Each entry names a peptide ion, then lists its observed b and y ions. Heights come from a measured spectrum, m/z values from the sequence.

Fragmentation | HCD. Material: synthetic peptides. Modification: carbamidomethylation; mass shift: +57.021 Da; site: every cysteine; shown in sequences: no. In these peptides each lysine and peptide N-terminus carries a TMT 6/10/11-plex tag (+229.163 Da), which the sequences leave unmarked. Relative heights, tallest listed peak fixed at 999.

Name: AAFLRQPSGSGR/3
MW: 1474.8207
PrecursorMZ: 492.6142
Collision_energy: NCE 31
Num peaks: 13
175.119 678 y1+
232.117 12 y5++
232.140 95 y2+
280.643 262 y6++
301.207 309 b1+
319.172 83 y3+
372.244 833 b2+
376.194 285 y4+
394.753 999 b5++
422.723 71 y8++
458.782 321 b6++
463.226 535 y5+
479.265 107 y9++

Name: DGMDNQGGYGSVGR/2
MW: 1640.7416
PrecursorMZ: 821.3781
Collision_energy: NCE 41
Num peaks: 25
175.119 599 y1+
232.140 190 y2+
331.209 140 y3+
345.197 689 b1+
402.219 440 b2+
418.241 90 y4+
475.262 160 y5+
533.259 350 b3+
638.326 80 y6+
648.286 999 b4+
649.283 150 y13++
695.347 130 y7+
752.369 290 y8+
762.329 380 b5+
880.427 130 y9+
890.388 240 b6+
947.409 180 b7+
994.470 879 y10+
1004.430 410 b8+
1109.497 100 y11+
1167.494 50 b9+
1224.515 70 b10+
1240.537 30 y12+
1297.559 529 y13+
1311.547 40 b11+

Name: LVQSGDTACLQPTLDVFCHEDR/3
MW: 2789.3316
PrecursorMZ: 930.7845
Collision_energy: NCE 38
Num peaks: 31
175.119 350 y1+
290.146 180 y2+
343.254 340 b1+
358.643 40 y5++
419.188 100 y3+
432.177 60 y6++
442.323 519 b2+
481.711 60 y7++
539.225 90 y8++
556.247 210 y4+
570.381 659 b3+
595.767 60 y9++
646.290 40 y10++
657.413 260 b4+
694.817 150 y11++
714.435 190 b5+
716.278 250 y5+
829.462 759 b6+
863.346 350 y6+
930.509 999 b7+
962.415 500 y7+
1001.547 679 b8+
1077.442 310 y8+
1161.577 480 b9+
1190.526 180 y9+
1274.661 150 b10+
1291.574 150 y10+
1388.626 889 y11+
1402.720 100 b11+
1516.685 40 y12+
1629.769 20 y13+

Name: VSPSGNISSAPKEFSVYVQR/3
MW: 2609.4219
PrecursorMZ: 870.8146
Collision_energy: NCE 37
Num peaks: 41
175.119 549 y1+
303.178 130 y2+
329.239 999 b1+
402.246 110 y3+
416.271 819 b2+
565.309 140 y4+
600.355 120 b4+
657.377 170 b5+
664.378 70 y5+
692.893 20 y9++
741.419 729 y10++
751.410 140 y6+
771.420 629 b6+
776.938 190 y11++
792.461 80 b12++
820.454 120 y12++
856.983 160 b13++
863.970 170 y13++
884.504 120 b7+
898.478 210 y7+
920.512 50 y14++
930.517 50 b14++
971.536 80 b8+
974.033 130 b15++
977.533 30 y15++
1006.044 50 y16++
1023.567 110 b16++
1027.521 110 y8+
1049.560 40 y17++
1058.568 110 b9+
1098.087 250 y18++
1105.099 80 b17++
1129.605 140 b10+
1141.603 260 y19++
1154.633 30 b18++
1218.662 100 b19++
1226.658 80 b11+
1384.779 20 y9+
1481.831 190 y10+
1552.869 20 y11+
1639.901 20 y12+

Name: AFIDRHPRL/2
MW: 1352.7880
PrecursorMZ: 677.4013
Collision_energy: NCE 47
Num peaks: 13
288.203 120 y2+
301.207 999 b1+
339.712 60 y5++
385.256 549 y3+
416.748 170 b5++
448.276 919 b2+
522.315 280 y4+
533.803 50 b7++
561.360 340 b3+
611.854 70 b8++
676.387 919 b4+
678.416 210 y5+
832.488 100 b5+

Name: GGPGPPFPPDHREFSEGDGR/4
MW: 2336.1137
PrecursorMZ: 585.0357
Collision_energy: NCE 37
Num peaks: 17
175.119 40 y1+
232.140 260 y2+
344.213 90 b2+
404.189 40 y4+
441.266 10 b3+
467.876 30 y12+++
498.287 999 b4+
500.227 80 y13+++
595.271 460 y10++
652.784 40 y11++
701.311 140 y12++
749.837 310 y13++
767.332 10 y7+
823.371 60 y14++
839.461 60 b7+
871.898 160 y15++
896.374 20 y8+

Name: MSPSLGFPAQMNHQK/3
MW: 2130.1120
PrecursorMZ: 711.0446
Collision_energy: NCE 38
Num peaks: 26
321.200 260 y3++
361.211 310 b1+
376.276 999 y1+
378.222 60 y4++
443.742 60 y5++
448.243 450 b2+
504.334 849 y2+
507.771 40 y6++
543.290 50 y7++
591.816 320 y8++
632.328 330 b4+
641.393 420 y3+
665.350 40 y9++
745.412 240 b5+
755.436 280 y4+
802.433 999 b6+
814.400 30 b13++
842.446 40 y13++
886.477 180 y5+
949.501 679 b7+
1014.535 50 y6+
1085.572 60 y7+
1117.591 100 b9+
1182.625 140 y8+
1245.650 60 b10+
1490.733 20 b12+

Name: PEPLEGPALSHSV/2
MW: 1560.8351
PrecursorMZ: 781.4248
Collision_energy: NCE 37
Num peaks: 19
205.118 90 y2+
327.223 20 b1+
342.177 879 y3+
429.209 360 y4+
456.266 999 b2+
542.293 70 y5+
553.318 90 b3+
613.330 10 y6+
666.402 300 b4+
679.369 100 b11++
710.383 40 y7+
722.885 170 b12++
795.445 589 b5+
852.466 669 b6+
896.447 10 y9+
949.519 40 b7+
1020.556 559 b8+
1133.640 340 b9+
1220.672 340 b10+